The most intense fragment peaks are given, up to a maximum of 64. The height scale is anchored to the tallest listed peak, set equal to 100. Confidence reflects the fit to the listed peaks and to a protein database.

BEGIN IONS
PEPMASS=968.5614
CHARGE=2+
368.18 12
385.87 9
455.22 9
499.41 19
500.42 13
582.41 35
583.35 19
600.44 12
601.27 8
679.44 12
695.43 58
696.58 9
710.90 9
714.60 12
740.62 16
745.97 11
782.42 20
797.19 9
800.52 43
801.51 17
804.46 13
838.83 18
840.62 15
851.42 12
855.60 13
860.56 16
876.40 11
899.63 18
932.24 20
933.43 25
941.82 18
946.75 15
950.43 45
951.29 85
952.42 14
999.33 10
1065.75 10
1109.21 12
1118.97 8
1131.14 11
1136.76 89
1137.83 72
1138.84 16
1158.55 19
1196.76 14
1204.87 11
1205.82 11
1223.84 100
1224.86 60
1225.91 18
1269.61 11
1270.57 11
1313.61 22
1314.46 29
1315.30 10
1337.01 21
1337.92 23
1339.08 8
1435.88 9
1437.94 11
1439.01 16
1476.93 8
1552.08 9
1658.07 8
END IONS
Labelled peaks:
  499.41 b4
  582.41 b5-H2O
  600.44 b5
  695.43 b6-H2O
  740.62 y6
  800.52 b7
  801.51 b7 iso1
  1065.75 b10-H2O
  1136.76 y10
  1137.83 y10 iso1
  1196.76 b11
  1223.84 y11
  1224.86 y11 iso1
  1337.01 y12
  1437.94 y13
Peptide call: [+57.0215]-ITNLTLSPSVIFGYLLK [unlikely, 35%]; alternatively anything else [likely, 65%]
Measured neutral mass: 1935.108 Da

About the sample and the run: Species of origin: Populus tremula x Populus alba. Experimental condition: strain: INRA 717-1B4; material: leaf; extract: chitin bead affinity pull-down, SDS-PAGE gel slice in-gel tryptic digest. Proteins were proteolysed with trypsin. Spectra were acquired on LTQ Orbitrap Velos. Fragment m/z values are accurate only to about 0.5.